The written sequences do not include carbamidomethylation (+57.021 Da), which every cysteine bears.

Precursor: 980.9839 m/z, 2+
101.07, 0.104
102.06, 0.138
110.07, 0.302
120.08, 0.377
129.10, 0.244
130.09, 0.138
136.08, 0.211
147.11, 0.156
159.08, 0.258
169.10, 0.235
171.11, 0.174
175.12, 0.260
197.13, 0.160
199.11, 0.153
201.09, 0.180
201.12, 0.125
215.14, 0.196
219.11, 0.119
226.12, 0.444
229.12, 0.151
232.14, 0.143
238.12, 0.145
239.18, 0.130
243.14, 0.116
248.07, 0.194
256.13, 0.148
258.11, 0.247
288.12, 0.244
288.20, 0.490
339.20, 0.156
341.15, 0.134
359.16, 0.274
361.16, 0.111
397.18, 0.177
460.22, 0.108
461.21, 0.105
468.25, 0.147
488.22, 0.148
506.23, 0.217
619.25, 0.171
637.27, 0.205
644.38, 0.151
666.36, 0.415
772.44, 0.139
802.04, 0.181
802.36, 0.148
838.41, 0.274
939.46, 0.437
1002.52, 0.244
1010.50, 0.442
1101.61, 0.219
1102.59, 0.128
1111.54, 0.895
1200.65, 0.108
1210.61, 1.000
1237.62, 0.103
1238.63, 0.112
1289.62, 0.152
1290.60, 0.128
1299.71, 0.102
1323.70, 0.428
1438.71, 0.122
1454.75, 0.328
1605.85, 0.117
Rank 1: TGEAFMIVTATGDSTFVGR with an M+1 precursor
How sure: fairly high
Modifications: none | Calculated mass: 1958.9408 Da | Cleavages seen: 13 of 18 | Neutral mass: 1959.953 Da (M+1 peak) | Stretches of unproven order: T1-G2, G12-D13, S14-V17
Interpreted peaks: 102.06 is imm(E) | 120.08 is imm(F) | 159.08 is b2 | 175.12 is y1 | 201.09 is internal EA | 201.12 is internal VT | 219.11 is internal AF | 232.14 is y2 | 258.11 is internal GEA | 288.12 is b3 | 341.15 is b4-H2O | 359.16 is b4 | 488.22 is b5-H2O | 506.23 is b5 | 619.25 is b6-H2O | 637.27 is b6 | 666.36 is y6 | 838.41 is y8 | 939.46 is y9 | 1010.50 is y10 | 1111.54 is y11 | 1210.61 is y12 | 1323.70 is y13 | 1454.75 is y14

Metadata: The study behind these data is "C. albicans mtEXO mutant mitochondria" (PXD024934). Sample source (organism): Candida albicans. Sample conditions: material: isolated mitochondria; extract: FASP trypsin digest. Digestion enzyme: trypsin. Spectra were acquired by HCD fragmentation; the instrument was LTQ Orbitrap Elite.